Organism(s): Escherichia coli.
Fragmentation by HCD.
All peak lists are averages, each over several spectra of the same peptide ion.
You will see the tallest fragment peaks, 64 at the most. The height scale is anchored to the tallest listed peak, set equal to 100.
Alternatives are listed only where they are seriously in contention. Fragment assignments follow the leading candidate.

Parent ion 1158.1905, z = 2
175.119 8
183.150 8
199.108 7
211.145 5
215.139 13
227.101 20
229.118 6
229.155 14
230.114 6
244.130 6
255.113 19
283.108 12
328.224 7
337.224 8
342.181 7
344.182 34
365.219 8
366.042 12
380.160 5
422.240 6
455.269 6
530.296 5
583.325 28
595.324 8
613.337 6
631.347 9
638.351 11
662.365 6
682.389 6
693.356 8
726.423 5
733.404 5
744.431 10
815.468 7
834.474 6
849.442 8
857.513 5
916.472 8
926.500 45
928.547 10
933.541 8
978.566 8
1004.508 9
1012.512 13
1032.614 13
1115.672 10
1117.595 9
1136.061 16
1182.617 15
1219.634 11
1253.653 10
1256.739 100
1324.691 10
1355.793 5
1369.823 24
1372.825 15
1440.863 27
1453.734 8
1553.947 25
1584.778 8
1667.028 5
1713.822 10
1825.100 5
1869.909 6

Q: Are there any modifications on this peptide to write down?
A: No, none.

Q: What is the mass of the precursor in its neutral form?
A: Neutral mass: 2314.366 Da; formula: (m/z − 1.00728) × 2.

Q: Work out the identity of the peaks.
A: 175.119 (y1 +R), 662.365 (y6), 733.404 (y7 +A), 1256.739 (y12), 1369.823 (y13 +I), 1440.863 (y14 +A), 1553.947 (y15 +L), 1667.028 (y16 +I), 1825.100 (y18 +GT), 215.139 (b2 +TL), 328.224 (b3 +L), 530.296 (b5-H2O), 631.347 (b6-H2O), 744.431 (b7-H2O), 857.513 (b8-H2O), 928.547 (b9-H2O)

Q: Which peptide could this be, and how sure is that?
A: TLLYGTILAIPTVILAGPVYAR
Posterior probability: 0.99
Not ruled out: none

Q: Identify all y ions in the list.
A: y1, y6, y7, y12, y13, y14, y15, y16 and y18.

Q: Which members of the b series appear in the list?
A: b2 and b3.